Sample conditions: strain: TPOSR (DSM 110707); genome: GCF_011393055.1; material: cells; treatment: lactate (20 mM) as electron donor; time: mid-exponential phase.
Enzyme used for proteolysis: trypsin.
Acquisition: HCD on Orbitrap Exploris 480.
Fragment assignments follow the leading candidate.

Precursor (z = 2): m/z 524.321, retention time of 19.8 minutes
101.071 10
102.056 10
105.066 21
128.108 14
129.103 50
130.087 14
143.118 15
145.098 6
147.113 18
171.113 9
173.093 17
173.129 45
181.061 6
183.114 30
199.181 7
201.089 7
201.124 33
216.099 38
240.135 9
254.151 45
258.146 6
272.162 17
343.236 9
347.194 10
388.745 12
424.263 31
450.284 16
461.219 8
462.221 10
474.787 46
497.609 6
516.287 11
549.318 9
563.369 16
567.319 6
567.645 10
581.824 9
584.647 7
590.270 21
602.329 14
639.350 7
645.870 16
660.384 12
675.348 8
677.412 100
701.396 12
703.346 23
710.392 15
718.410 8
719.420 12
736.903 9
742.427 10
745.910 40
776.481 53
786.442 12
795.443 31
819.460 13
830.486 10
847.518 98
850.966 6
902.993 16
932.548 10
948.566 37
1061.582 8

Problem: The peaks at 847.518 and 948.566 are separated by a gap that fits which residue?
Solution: A gap of 101.048 fits threonine (T), residue mass 101.048.

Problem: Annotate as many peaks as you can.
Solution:
129.10 y1-18
130.09 y1-17
143.12 internal AV-28
145.10 internal TA-28
147.11 y1
171.11 internal AV
173.09 internal TA
173.13 a2
183.11 b2-18
201.12 b2
254.15 b3-18
272.16 b3
388.75 y6^2
424.26 y7^2
450.28 y3
474.79 y8^2
563.37 y4
660.38 y5-17
677.41 y5
776.48 y6
830.49 y7-17
847.52 y7
948.57 y8

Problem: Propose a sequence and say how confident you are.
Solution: VTAVNIFRK (99%)

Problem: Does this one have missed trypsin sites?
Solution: 1, on the C-terminal side of R8.

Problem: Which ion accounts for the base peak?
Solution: The ion y5 accounts for m/z 677.412: the last 5 residues (NIFRK), charge 1+.

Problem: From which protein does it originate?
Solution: Cell fate regulator YaaT, PSP1 superfamily (Controls sporulation, competence, biofilm development) (SAMN02745219_02108, A0A1M6HUS9, Desulfofundulus thermosubterraneus), residues 236 to 244.

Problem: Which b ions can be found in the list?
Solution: b2 and b3.